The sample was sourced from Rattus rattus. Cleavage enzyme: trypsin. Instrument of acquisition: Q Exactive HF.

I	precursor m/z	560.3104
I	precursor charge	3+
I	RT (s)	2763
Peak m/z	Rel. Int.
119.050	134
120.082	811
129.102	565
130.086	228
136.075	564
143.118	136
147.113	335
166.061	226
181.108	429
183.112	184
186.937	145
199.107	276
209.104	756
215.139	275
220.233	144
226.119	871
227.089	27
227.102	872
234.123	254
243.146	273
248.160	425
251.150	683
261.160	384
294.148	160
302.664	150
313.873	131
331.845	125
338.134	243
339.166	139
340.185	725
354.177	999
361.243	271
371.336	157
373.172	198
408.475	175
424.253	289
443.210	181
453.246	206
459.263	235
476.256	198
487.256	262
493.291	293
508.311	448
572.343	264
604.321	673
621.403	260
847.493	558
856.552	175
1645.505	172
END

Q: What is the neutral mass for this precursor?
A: Take the m/z, subtract 1.00728, multiply what remains by 3, and you get 1677.909 Da.

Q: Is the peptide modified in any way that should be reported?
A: None.

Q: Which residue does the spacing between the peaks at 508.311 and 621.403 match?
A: Gap 113.092: leucine or isoleucine (L/I), residue mass 113.084.

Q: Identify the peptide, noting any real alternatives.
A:
1) LHPQQVEPELFLTK	99%

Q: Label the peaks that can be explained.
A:
354.18 → PQQ internal
120.08 → F immonium
340.19 → PEL internal
251.15 → b2
604.32 → b5
129.10 → y1-H2O
847.49 → y7
508.31 → y4
248.16 → y2
147.11 → y1
424.25 → y7++
361.24 → y3
487.26 → PELF internal
621.40 → y5
130.09 → y1-NH3
453.25 → PQQV internal
476.26 → b4
294.15 → b5-NH3++
302.66 → b5++